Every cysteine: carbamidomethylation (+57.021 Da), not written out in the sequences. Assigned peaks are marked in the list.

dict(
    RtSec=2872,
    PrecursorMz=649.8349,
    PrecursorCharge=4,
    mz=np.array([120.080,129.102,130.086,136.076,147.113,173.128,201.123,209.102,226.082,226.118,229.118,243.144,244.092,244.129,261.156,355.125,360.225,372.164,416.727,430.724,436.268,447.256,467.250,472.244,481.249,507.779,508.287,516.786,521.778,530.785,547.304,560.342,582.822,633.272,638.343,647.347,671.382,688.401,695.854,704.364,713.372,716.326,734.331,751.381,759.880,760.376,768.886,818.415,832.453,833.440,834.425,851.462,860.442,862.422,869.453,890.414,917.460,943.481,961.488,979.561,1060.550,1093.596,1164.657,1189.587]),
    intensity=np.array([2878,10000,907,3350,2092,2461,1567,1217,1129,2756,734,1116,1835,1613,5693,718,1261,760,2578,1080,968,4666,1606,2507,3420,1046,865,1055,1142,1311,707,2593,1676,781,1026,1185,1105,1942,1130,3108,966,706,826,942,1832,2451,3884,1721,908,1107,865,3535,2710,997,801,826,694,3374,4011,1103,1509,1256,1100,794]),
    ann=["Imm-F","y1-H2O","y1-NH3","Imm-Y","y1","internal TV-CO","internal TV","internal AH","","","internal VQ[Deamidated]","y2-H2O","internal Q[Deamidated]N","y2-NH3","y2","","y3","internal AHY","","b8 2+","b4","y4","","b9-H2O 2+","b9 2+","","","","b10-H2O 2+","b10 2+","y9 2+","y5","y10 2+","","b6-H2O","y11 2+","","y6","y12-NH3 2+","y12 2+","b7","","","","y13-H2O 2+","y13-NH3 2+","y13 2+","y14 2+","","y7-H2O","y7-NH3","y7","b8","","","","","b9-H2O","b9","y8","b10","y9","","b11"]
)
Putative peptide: VKAHYGGFTVQ[Deamidated]NEANKYQISVNK
Posterior probability: 0.85
Runners-up: VKAHYGGFTVQN[Deamidated]EANKYQISVNK [0.10]
Error: +0.9 ppm; Share of listed intensity explained: 82%; Bonds covered: 17 of 22; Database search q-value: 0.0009; Source protein: Fibrinogen beta chain (FGB, P02675); Residues the ladder does not order: V1-H4, Y5-G7

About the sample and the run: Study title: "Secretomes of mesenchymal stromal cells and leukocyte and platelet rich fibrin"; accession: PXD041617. Sample origin: Homo sapiens. Conditions of this sample: material: L-PRF conditioned medium; extract: conditioned medium, 3 kDa ultrafiltration. Proteins were cut into peptides with trypsin. Spectra from LTQ Orbitrap Elite, fragmentation method HCD.